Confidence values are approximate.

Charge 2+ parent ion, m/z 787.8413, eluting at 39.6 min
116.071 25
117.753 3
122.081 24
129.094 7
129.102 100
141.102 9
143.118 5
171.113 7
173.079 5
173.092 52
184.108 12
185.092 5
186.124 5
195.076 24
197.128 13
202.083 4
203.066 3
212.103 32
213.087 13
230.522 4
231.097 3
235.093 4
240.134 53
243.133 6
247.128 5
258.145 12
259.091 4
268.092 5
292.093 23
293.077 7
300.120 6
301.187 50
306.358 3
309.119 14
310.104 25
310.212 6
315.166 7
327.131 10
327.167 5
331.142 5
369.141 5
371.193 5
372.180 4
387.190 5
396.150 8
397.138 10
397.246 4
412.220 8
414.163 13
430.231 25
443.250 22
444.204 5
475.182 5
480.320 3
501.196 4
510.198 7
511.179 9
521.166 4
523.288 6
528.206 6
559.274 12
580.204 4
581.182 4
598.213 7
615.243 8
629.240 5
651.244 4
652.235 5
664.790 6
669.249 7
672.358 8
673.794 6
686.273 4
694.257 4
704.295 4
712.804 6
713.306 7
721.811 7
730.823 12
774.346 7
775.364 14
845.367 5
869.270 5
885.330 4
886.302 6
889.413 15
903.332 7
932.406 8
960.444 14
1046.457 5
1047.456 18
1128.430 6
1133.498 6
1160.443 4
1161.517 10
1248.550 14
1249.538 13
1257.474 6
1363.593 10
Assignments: y1 +P (116.071); y2 +G (173.092); y3 +K (301.187); y4 +E (430.231); y5 +E (559.274); y6 +L (672.358); y7 +C (775.364); y8 +N (889.413); y9 +A (960.444); y11 +NS (1161.517); y12 +S (1248.550); y13 +D (1363.593); y14(2+) +P (730.823); b2 +NP (212.103); b3 +D (327.131); b4 +S (414.163); b5 +N (528.206); b6 +S (615.243); b7 +A (686.273); b9 +NC (903.332); y4-H2O (412.220); y14-H2O(2+) (721.811); b2-NH3 (195.076); b3-H2O (309.119); b3-NH3 (310.104); b4-H2O (396.150); b4-NH3 (397.138); b5-H2O (510.198); b5-NH3 (511.179); b6-NH3 (598.213); b7-NH3 (669.249); b9-H2O (885.330); b9-NH3 (886.302); b11-NH3 (1128.430); b12-NH3 (1257.474); a2 (184.108); internal-PD-CO (185.092); internal-KG (186.124); internal-SN (202.083); internal-DS (203.066); internal-PD (213.087); internal-EE-CO (231.097); internal-EK-H2O (240.134); internal-LE (243.133); internal-EK (258.145); internal-EE (259.091); internal-PDS (300.120); internal-EKG (315.166); internal-NCL (331.142); internal-LEE (372.180); internal-EEK (387.190); internal-PDSNS (501.196)
Leading candidate: NPDSNSANCLEEKGP [very high, 99%]
Formula: C62H99N19O27S
Precursor error: +0.1 ppm
Backbone bonds with an ion: 14 of 14
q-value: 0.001
Organism: Homo sapiens
Neutral mass: 1573.668 Da

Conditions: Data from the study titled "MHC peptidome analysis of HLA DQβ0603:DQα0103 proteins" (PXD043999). Origin (species): Homo sapiens. Protease treatment was omitted before the peptides were measured. Instrument: Q Exactive (fragmentation by HCD).